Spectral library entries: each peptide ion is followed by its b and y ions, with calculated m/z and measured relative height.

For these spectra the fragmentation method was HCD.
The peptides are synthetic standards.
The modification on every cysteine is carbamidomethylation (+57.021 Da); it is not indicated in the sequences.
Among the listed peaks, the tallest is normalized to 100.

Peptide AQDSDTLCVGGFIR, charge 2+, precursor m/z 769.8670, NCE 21
> 175.119 / 18 = y1
> 200.103 / 51 = b2
> 288.203 / 12 = y2
> 315.130 / 24 = b3
> 402.162 / 9 = b4
> 435.271 / 7 = y3
> 492.293 / 18 = y4
> 517.189 / 21 = b5
> 549.314 / 96 = y5
> 618.237 / 15 = b6
> 648.383 / 40 = y6
> 670.319 / 9 = y12++
> 731.321 / 31 = b7
> 734.348 / 12 = y13++
> 808.413 / 100 = y7
> 891.351 / 16 = b8
> 921.497 / 38 = y8
> 990.420 / 27 = b9
> 1022.545 / 33 = y9
> 1047.441 / 7 = b10
> 1104.463 / 3 = b11
> 1137.572 / 22 = y10
> 1224.604 / 25 = y11
> 1251.531 / 5 = b12
> 1339.631 / 62 = y12
> 1364.615 / 7 = b13

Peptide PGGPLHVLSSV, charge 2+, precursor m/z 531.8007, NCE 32
> 118.086 / 17 = y1
> 155.081 / 15 = b2
> 205.118 / 38 = y2
> 212.103 / 11 = b3
> 280.153 / 100 = b6++
> 292.150 / 15 = y3
> 309.156 / 3 = b4
> 329.687 / 79 = b7++
> 386.229 / 26 = b8++
> 405.234 / 7 = y4
> 422.240 / 25 = b5
> 429.745 / 14 = b9++
> 473.261 / 5 = b10++
> 504.303 / 9 = y5
> 559.299 / 67 = b6
> 641.362 / 12 = y6
> 658.367 / 43 = b7
> 754.446 / 1 = y7
> 771.451 / 24 = b8
> 851.499 / 3 = y8
> 858.483 / 13 = b9
> 908.520 / 6 = y9
> 945.515 / 7 = b10
> 965.541 / 19 = y10

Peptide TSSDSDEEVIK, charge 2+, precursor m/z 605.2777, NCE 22
> 147.113 / 26 = y1
> 189.087 / 78 = b2
> 276.119 / 10 = b3
> 391.146 / 10 = b4
> 511.238 / 12 = y9++
> 554.754 / 16 = y10++
> 819.409 / 18 = y7
> 934.436 / 26 = y8
> 1021.468 / 100 = y9

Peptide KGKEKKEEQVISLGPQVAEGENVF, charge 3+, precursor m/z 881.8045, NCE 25
> 166.086 / 17 = y1
> 186.124 / 14 = b2
> 265.155 / 17 = y2
> 379.198 / 10 = y3
> 543.301 / 6 = b9++
> 592.835 / 41 = b10++
> 649.377 / 91 = b11++
> 692.893 / 37 = b12++
> 694.304 / 6 = y6
> 749.435 / 93 = b13++
> 765.341 / 12 = y7
> 777.946 / 50 = b14++
> 864.410 / 5 = y8
> 890.502 / 44 = b16++
> 940.036 / 98 = b17++
> 975.555 / 80 = b18++
> 1040.076 / 76 = b19++
> 1068.587 / 18 = b20++
> 1089.521 / 9 = y10
> 1133.108 / 51 = b21++
> 1146.543 / 16 = y11
> 1190.129 / 100 = b22++
> 1239.664 / 28 = b23++
> 1259.627 / 5 = y12
> 1346.659 / 7 = y13

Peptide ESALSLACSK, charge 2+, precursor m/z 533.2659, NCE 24
> 147.113 / 2 = y1
> 217.082 / 6 = b2
> 234.145 / 5 = y2
> 288.119 / 15 = b3
> 289.652 / 1 = y5++
> 333.168 / 1 = y6++
> 389.710 / 6 = y7++
> 394.175 / 12 = y3
> 401.203 / 4 = b4
> 425.229 / 2 = y8++
> 465.213 / 35 = y4
> 468.745 / 1 = y9++
> 488.235 / 2 = b5
> 578.297 / 34 = y5
> 601.319 / 1 = b6
> 665.329 / 100 = y6
> 672.356 / 1 = b7
> 778.413 / 19 = y7
> 849.450 / 15 = y8
> 936.482 / 2 = y9

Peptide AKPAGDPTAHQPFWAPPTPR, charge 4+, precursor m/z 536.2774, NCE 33
> 175.119 / 3 = y1
> 200.139 / 16 = b2
> 235.640 / 9 = y4++
> 270.642 / 1 = b6++
> 272.172 / 5 = y2
> 284.166 / 88 = y5++
> 297.192 / 1 = b3
> 319.685 / 1 = y6++
> 368.229 / 1 = b4
> 470.272 / 71 = y4
> 473.741 / 1 = b10++
> 502.249 / 4 = b14+++
> 537.770 / 17 = b11++
> 540.278 / 6 = b6
> 567.325 / 100 = y5
> 586.296 / 5 = b12++
> 638.362 / 11 = y6
> 648.323 / 1 = y18+++
> 659.831 / 22 = b13++
> 667.344 / 1 = y11++
> 752.870 / 8 = b14++
> 753.386 / 8 = y13++
> 788.389 / 7 = b15++
> 801.912 / 1 = y14++
> 809.415 / 1 = b9
> 824.441 / 4 = y7
> 859.426 / 1 = y15++
> 923.455 / 1 = y17++
> 946.474 / 2 = b10
> 1068.562 / 3 = y9
> 1074.533 / 5 = b11

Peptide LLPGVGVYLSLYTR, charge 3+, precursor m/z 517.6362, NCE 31
> 175.119 / 7 = y1
> 227.175 / 29 = b2
> 276.167 / 4 = y2
> 376.719 / 2 = y6++
> 381.250 / 1 = b4
> 439.230 / 64 = y3
> 480.318 / 1 = b5
> 537.340 / 5 = b6
> 552.314 / 34 = y4
> 636.408 / 13 = b7
> 639.346 / 100 = y5
> 662.867 / 26 = y12++
> 752.430 / 25 = y6
> 799.471 / 10 = b8
> 912.555 / 2 = b9
> 915.493 / 31 = y7
> 1014.562 / 6 = y8
> 1071.583 / 22 = y9
> 1170.652 / 6 = y10
> 1227.673 / 11 = y11

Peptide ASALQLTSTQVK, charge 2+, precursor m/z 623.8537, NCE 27
> 147.113 / 17 = y1
> 159.076 / 9 = b2
> 230.114 / 30 = b3
> 246.181 / 9 = y2
> 343.198 / 32 = b4
> 374.240 / 3 = y3
> 452.759 / 9 = y8++
> 471.256 / 17 = b5
> 475.287 / 12 = y4
> 509.301 / 10 = y9++
> 544.819 / 3 = y10++
> 562.320 / 27 = y5
> 584.340 / 11 = b6
> 663.367 / 84 = y6
> 685.388 / 3 = b7
> 772.420 / 4 = b8
> 776.451 / 100 = y7
> 904.510 / 75 = y8
> 1017.594 / 18 = y9
> 1088.631 / 6 = y10

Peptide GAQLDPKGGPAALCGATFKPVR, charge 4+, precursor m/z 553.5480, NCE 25
> 129.066 / 13 = b2
> 175.119 / 4 = y1
> 257.124 / 18 = b3
> 370.208 / 5 = b4
> 383.546 / 3 = y10+++
> 407.225 / 3 = y11+++
> 438.259 / 4 = y8++
> 463.255 / 6 = y13+++
> 485.235 / 5 = b5
> 496.762 / 2 = b11++
> 518.274 / 16 = y9++
> 532.280 / 8 = b12++
> 543.968 / 3 = y16+++
> 574.816 / 11 = y10++
> 576.319 / 100 = y17+++
> 610.334 / 13 = y11++
> 614.317 / 3 = b19+++
> 614.661 / 24 = y18+++
> 645.853 / 6 = y12++
> 652.356 / 63 = y19+++
> 694.379 / 5 = y13++
> 695.042 / 23 = y20+++
> 722.890 / 3 = y14++
> 751.401 / 12 = y15++
> 824.426 / 3 = b9

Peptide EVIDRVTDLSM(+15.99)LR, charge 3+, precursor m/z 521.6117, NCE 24
> 175.119 / 6 = y1
> 229.118 / 8 = b2
> 261.639 / 8 = y4++
> 288.203 / 2 = y2
> 318.181 / 6 = y5++
> 435.238 / 7 = y3
> 521.282 / 100 = b9++
> 522.270 / 72 = y4
> 553.803 / 9 = y9++
> 611.316 / 46 = y10++
> 635.354 / 13 = y5
> 667.858 / 73 = y11++
> 750.381 / 18 = y6
> 851.429 / 9 = y7
> 928.473 / 5 = b8

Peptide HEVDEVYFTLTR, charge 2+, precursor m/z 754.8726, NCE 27
> 175.119 / 6 = y1
> 267.109 / 86 = b2
> 276.167 / 2 = y2
> 366.177 / 14 = b3
> 389.251 / 3 = y3
> 481.204 / 15 = b4
> 490.298 / 5 = y4
> 610.247 / 10 = b5
> 637.367 / 10 = y5
> 709.315 / 12 = b6
> 800.430 / 27 = y6
> 872.378 / 6 = b7
> 899.499 / 16 = y7
> 1028.541 / 22 = y8
> 1120.495 / 2 = b9
> 1143.568 / 51 = y9
> 1242.636 / 100 = y10
> 1371.679 / 48 = y11

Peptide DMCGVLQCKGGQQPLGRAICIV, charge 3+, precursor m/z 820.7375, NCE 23
> 118.086 / 11 = y1
> 231.170 / 20 = y2
> 247.075 / 11 = b2
> 391.201 / 14 = y3
> 407.105 / 30 = b3
> 464.127 / 21 = b4
> 499.794 / 16 = y9++
> 563.195 / 46 = b5
> 667.786 / 11 = b12++
> 676.279 / 30 = b6
> 731.815 / 55 = b13++
> 748.922 / 9 = y14++
> 788.445 / 15 = y7
> 804.338 / 10 = b7
> 828.937 / 36 = y15++
> 892.967 / 48 = y16++
> 943.445 / 8 = b17++
> 949.509 / 100 = y17++
> 978.964 / 11 = b18++
> 998.582 / 81 = y9
> 999.043 / 9 = y18++
> 1027.553 / 63 = y19++
> 1035.506 / 27 = b19++
> 1107.569 / 27 = y20++
> 1115.521 / 66 = b20++
> 1172.063 / 17 = b21++

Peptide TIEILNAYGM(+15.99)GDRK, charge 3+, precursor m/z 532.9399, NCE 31
> 147.113 / 28 = y1
> 215.139 / 75 = b2
> 303.214 / 10 = y2
> 344.182 / 13 = b3
> 421.695 / 5 = y7++
> 457.213 / 6 = y8++
> 475.262 / 6 = y4
> 514.235 / 21 = y9++
> 570.777 / 41 = y10++
> 679.319 / 24 = y6
> 691.840 / 100 = y12++
> 748.382 / 10 = y13++
> 842.383 / 17 = y7
> 913.420 / 9 = y8
> 1027.463 / 14 = y9
> 1140.547 / 7 = y10

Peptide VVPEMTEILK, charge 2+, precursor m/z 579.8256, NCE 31
> 147.113 / 12 = y1
> 199.144 / 10 = b2
> 260.197 / 5 = y2
> 373.281 / 3 = y3
> 480.757 / 100 = y8++
> 603.371 / 5 = y5
> 734.412 / 21 = y6
> 863.454 / 17 = y7
> 960.507 / 39 = y8